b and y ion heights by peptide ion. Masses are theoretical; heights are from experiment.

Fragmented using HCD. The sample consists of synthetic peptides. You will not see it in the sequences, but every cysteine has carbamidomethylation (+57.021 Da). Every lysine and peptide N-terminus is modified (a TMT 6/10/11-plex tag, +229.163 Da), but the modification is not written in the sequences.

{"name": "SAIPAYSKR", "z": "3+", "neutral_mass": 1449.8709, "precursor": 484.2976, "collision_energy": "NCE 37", "peak_list": [[501.323, 100, "b3"], [950.562, 91, "y6"], [388.239, 56, "b2"], [175.119, 46, "y1"], [475.785, 43, "y6²⁺"], [669.413, 35, "b5"], [317.202, 13, "b1"], [532.327, 9, "y7²⁺"], [567.845, 9, "y8²⁺"], [782.472, 8, "y4"], [832.477, 7, "b6"], [598.376, 6, "b4"], [853.509, 6, "y5"], [919.509, 5, "b7"], [391.740, 4, "y4²⁺"], [619.409, 3, "y3"]]}

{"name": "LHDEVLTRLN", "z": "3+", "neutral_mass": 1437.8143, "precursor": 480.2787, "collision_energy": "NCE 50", "peak_list": [[343.254, 100, "b1"], [240.660, 53, "b2²⁺"], [298.174, 35, "b3²⁺"], [595.340, 20, "b3"], [480.313, 19, "b2"], [616.378, 15, "y5"], [503.294, 13, "y4"], [362.695, 9, "b4²⁺"], [402.246, 4, "y3"], [715.446, 4, "y6"], [246.145, 3, "y2"], [724.383, 3, "b4"], [133.061, 2, "y1"], [412.229, 1, "b5²⁺"], [844.489, 1, "y7"]]}

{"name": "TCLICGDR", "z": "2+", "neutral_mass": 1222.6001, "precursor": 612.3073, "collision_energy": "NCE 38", "peak_list": [[175.119, 100, "y1"], [604.333, 59, "b3"], [491.249, 33, "b2"], [717.417, 31, "b4"], [1049.496, 19, "b7"], [331.218, 17, "b1"], [893.397, 15, "y7"], [507.198, 9, "y4"], [347.167, 8, "y3"], [620.282, 8, "y5"], [733.366, 7, "y6"], [877.447, 6, "b5"], [934.469, 3, "b6"], [290.146, 2, "y2"]]}

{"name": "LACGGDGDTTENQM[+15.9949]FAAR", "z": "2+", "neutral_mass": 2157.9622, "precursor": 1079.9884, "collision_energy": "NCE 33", "peak_list": [[803.392, 100, "b6"], [343.254, 73, "b1"], [414.291, 53, "b2"], [975.440, 53, "b8"], [574.322, 27, "b3"], [175.119, 20, "y1"], [464.262, 13, "y4"], [631.344, 13, "b4"], [688.365, 13, "b5"], [853.398, 13, "y7"], [1076.488, 13, "b9"], [1184.536, 13, "y10"], [1306.578, 13, "b11"], [1356.585, 13, "y12"], [317.193, 7, "y3"]]}

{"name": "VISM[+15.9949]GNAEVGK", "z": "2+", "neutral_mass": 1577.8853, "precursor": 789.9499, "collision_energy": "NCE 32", "peak_list": [[329.239, 100, "b1"], [433.297, 62, "y2"], [442.323, 62, "b2"], [532.366, 47, "y3"], [903.510, 32, "y7"], [529.355, 30, "b3"], [376.276, 24, "y1"], [661.408, 20, "y4"], [732.445, 17, "y5"], [1137.577, 15, "y9"], [1250.661, 15, "y10"], [1047.534, 13, "b8"], [846.488, 10, "y6"], [847.455, 9, "b6"], [1146.603, 8, "b9"], [676.390, 6, "b4"], [918.492, 5, "b7"], [1050.545, 5, "y8"], [1203.624, 3, "b10"]]}

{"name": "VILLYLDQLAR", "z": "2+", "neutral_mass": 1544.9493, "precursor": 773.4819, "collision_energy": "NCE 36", "peak_list": [[329.239, 100, "b1"], [487.299, 92, "y4"], [442.323, 59, "b2"], [175.119, 50, "y1"], [555.407, 49, "b3"], [668.491, 42, "b4"], [831.554, 24, "b5"], [1059.665, 19, "b7"], [1217.725, 19, "y10"], [991.557, 18, "y8"], [1104.641, 17, "y9"], [878.473, 15, "y7"], [715.410, 8, "y6"], [944.638, 8, "b6"], [602.326, 7, "y5"], [359.240, 6, "y3"], [246.156, 4, "y2"], [1187.724, 4, "b8"]]}

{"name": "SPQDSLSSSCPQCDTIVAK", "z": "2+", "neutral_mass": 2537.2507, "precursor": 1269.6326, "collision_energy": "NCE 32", "peak_list": [[657.341, 100, "b4"], [447.313, 65, "y2"], [376.276, 48, "y1"], [546.381, 45, "y3"], [317.202, 39, "b1"], [1260.682, 37, "y9"], [760.513, 36, "y5"], [857.457, 30, "b6"], [1278.583, 24, "b10"], [659.465, 17, "y4"], [1111.535, 17, "y18²⁺"], [944.489, 15, "b7"], [744.373, 14, "b5"], [1118.553, 13, "b9"], [1035.571, 12, "y7"], [1031.521, 11, "b8"], [875.540, 8, "y6"], [542.314, 7, "b3"]]}

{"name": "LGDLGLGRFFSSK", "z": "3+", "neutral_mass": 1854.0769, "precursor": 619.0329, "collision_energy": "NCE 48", "peak_list": [[515.303, 100, "b3"], [685.408, 50, "b5"], [550.340, 42, "y3"], [376.276, 29, "y1"], [343.254, 28, "b1"], [463.308, 28, "y2"], [697.408, 22, "y4"], [628.387, 15, "b4"], [670.898, 14, "y10²⁺"], [400.276, 13, "b2"], [844.477, 11, "y5"], [798.492, 10, "b6"], [506.311, 6, "b8²⁺"], [855.514, 6, "b7"], [614.356, 2, "y9²⁺"], [756.922, 2, "y12²⁺"], [500.793, 1, "y6²⁺"], [529.303, 1, "y7²⁺"]]}

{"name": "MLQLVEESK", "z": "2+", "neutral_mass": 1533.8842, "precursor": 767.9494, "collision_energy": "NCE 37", "peak_list": [[602.353, 100, "b3"], [361.211, 94, "b1"], [715.437, 62, "b4"], [474.295, 59, "b2"], [463.308, 51, "y2"], [721.393, 50, "y4"], [820.461, 44, "y5"], [814.506, 36, "b5"], [592.350, 33, "y3"], [933.545, 31, "y6"], [376.276, 30, "y1"], [943.548, 25, "b6"], [1174.688, 21, "y8"], [1061.604, 19, "y7"], [1072.591, 18, "b7"], [1159.623, 7, "b8"]]}

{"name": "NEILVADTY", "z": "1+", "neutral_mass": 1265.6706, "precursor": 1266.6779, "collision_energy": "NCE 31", "peak_list": [[699.424, 100, "b4"], [586.340, 68, "b3"], [798.492, 62, "b5"], [473.256, 52, "b2"], [984.556, 43, "b7"], [869.529, 23, "b6"], [344.213, 8, "b1"], [1085.604, 7, "b8"]]}

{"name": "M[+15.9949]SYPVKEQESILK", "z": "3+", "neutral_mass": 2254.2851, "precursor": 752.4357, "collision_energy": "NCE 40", "peak_list": [[376.276, 100, "y1"], [489.360, 64, "y2"], [815.003, 60, "y10²⁺"], [689.476, 48, "y4"], [896.535, 43, "y11²⁺"], [1075.620, 26, "y7"], [818.518, 23, "y5"], [946.577, 23, "y6"], [602.444, 19, "y3"], [716.942, 18, "y8²⁺"], [940.051, 17, "y12²⁺"], [377.206, 12, "b1"], [464.238, 11, "b2"], [627.301, 11, "b3"], [1880.024, 6, "b12"], [1432.878, 5, "y8"], [766.477, 4, "y9²⁺"], [783.916, 3, "b9²⁺"], [823.422, 3, "b5"], [827.432, 3, "b10²⁺"], [1628.999, 3, "y10"], [590.844, 2, "b6²⁺"], [724.354, 2, "b4"], [1531.946, 2, "y9"]]}

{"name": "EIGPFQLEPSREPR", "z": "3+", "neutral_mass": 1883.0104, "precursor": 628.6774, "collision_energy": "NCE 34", "peak_list": [[272.172, 100, "y2"], [806.930, 56, "b12²⁺"], [371.204, 20, "y6²⁺"], [529.318, 14, "b3"], [175.119, 11, "y1"], [742.409, 10, "b11²⁺"], [359.213, 8, "b1"], [773.440, 6, "b5"], [901.498, 6, "b6"], [763.410, 5, "y13²⁺"], [472.297, 4, "b2"], [706.868, 4, "y12²⁺"], [741.400, 4, "y6"], [1143.625, 4, "b8"], [855.457, 3, "b13²⁺"], [1014.582, 2, "b7"], [492.267, 1, "y8²⁺"], [678.357, 1, "y11²⁺"], [870.443, 1, "y7"]]}

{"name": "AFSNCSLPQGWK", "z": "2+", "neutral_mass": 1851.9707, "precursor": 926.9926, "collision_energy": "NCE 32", "peak_list": [[844.488, 100, "y5"], [1009.497, 50, "b7"], [896.413, 36, "b6"], [376.276, 34, "y1"], [619.377, 28, "y3"], [301.207, 25, "b1"], [448.276, 17, "b2"], [809.381, 12, "b5"], [562.355, 11, "y2"], [535.308, 10, "b3"], [649.351, 10, "b4"], [957.572, 10, "y6"], [1044.604, 8, "y7"], [1234.609, 7, "b9"], [1204.635, 6, "y8"], [1405.710, 6, "y10"], [1552.778, 6, "y11"], [747.435, 5, "y4"], [1291.630, 5, "b10"], [1318.677, 4, "y9"], [1477.710, 3, "b11"]]}